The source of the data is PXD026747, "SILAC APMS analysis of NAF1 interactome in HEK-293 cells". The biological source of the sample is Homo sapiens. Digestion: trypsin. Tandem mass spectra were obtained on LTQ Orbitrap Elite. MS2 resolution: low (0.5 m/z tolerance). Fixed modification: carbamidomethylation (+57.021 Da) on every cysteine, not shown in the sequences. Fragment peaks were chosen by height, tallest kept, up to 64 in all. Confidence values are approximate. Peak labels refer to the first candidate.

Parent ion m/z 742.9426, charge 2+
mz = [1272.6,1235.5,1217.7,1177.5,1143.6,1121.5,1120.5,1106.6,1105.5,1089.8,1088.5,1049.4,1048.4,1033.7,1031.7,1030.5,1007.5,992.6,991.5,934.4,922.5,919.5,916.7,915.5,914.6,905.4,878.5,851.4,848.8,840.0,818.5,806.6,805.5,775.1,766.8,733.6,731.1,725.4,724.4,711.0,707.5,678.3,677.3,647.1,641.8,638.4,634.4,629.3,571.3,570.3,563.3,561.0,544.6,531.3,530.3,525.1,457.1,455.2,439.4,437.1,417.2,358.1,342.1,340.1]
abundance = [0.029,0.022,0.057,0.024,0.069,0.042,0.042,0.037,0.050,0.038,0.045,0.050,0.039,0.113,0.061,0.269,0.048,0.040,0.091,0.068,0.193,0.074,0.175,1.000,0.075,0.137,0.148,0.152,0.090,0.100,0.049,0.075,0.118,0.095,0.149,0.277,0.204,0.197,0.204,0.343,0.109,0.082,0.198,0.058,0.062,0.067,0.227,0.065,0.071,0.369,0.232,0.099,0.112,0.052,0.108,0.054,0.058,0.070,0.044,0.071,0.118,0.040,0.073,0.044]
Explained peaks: y5 563.3, y6 +A 634.4, y8 +AL 818.5, y9 +P 915.5, y10 +D 1030.5, y11 +L 1143.6, y12 +E 1272.6, b3 +VLE 342.1, b4 +L 455.2, b5 +D 570.3, b8 +PAL 851.4, b9 +A 922.5, b12 +PVV 1217.7, a10 991.5, b5 13C 571.3, y9 13C 916.7, y10 13C 1031.7
Possible identities:
1. VLELDPALAPVVSR[Label:13C(6)] [secure]
Chemical formula: C61[13C]6H115N17O20
Calculated monoisotopic mass: 1483.8706 Da
Precursor mass error: +0.1 ppm
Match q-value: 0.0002
Taxon: Homo sapiens
Observed mass: 1483.871 Da
Residues the ladder does not order: V1-L2, A7-L8, P10-V12, S13-R14